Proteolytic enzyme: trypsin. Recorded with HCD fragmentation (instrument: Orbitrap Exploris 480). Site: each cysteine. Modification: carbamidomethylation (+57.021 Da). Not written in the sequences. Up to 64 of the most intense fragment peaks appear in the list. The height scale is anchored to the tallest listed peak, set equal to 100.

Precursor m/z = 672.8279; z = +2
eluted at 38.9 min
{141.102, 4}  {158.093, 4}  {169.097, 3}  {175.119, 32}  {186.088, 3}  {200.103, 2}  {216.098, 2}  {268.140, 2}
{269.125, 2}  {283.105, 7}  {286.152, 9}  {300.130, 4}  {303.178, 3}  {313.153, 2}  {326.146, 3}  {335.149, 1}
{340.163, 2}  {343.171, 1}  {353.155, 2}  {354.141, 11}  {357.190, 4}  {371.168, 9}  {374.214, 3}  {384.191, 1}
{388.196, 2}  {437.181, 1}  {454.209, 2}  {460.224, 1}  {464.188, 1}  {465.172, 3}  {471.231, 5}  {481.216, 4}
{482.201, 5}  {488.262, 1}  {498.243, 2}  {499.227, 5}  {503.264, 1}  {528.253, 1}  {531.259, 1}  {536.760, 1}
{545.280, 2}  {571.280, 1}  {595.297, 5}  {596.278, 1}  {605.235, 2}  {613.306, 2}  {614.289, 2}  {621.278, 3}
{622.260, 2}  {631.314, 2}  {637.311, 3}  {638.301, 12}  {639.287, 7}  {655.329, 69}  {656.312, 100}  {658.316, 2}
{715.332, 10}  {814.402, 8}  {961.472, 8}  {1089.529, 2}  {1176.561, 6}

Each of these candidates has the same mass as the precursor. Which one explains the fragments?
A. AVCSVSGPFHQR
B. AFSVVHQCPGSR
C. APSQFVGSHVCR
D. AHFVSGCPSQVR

Chosen: C (APSQFVGSHVCR).

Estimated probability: 0.99
Annotated peaks:
  175.119 y1
  335.149 y2
  571.280 y4
  658.316 y5
  715.332 y6
  814.402 y7
  961.472 y8
  1089.529 y9
  1176.561 y10
  637.311 y11++
  169.097 b2
  384.191 b4
  531.259 b5
  158.093 y1-NH3
  536.760 y9-NH3++
  613.306 b6-NH3
  141.102 a2
  503.264 a5
  313.153 int(PSQ)
  460.224 int(PSQF)